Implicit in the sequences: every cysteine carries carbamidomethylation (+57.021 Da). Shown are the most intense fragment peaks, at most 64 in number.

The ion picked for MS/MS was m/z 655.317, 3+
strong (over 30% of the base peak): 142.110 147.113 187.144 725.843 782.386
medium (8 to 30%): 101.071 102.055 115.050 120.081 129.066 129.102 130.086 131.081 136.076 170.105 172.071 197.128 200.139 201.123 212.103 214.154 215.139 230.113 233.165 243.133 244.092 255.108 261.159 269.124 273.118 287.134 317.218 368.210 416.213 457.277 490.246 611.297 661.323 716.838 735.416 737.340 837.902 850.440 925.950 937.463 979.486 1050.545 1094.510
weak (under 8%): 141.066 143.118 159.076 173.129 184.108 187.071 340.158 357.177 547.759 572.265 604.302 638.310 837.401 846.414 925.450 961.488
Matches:
- [Carbamyl]-AGTQIENIDEDFRDGLK, probability 0.99
Backbone bonds with an ion: 13 of 16
From protein: Alpha-actinin-4 (ACTN4, O43707)
Location: 67-83
Organism: Homo sapiens
Peak identities:
mz,ion
147.113,y1
317.218,y3
735.416,y6
368.210,y6++
850.440,y7
979.486,y8
490.246,y8++
1094.510,y9
547.759,y9++
604.302,y10++
661.323,y11++
725.843,y12++
782.386,y13++
846.414,y14++
925.450,y16++
115.050,b1
172.071,b2
273.118,b3
129.102,y1-H2O
130.086,y1-NH3
716.838,y12-H2O++
837.902,y14-NH3++
255.108,b3-H2O
131.081,internal GT-CO
141.066,internal GT-H2O
159.076,internal GT
212.103,internal TQ-H2O
215.139,internal IE-CO
230.113,internal TQ
243.133,internal IE
244.092,internal EN
269.124,internal GTQ-H2O
287.134,internal GTQ
357.177,internal IEN
101.071,imm(Q)
102.055,imm(E)
120.081,imm(F)
925.950,y16++ M+1

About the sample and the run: This sample is of Homo sapiens origin. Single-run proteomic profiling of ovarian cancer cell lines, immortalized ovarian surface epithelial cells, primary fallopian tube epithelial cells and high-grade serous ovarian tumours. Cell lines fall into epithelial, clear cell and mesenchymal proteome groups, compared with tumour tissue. Conditions of this sample: material: cell line; strain: TYKNUCP. Digested with trypsin. Which fragmentation method? HCD.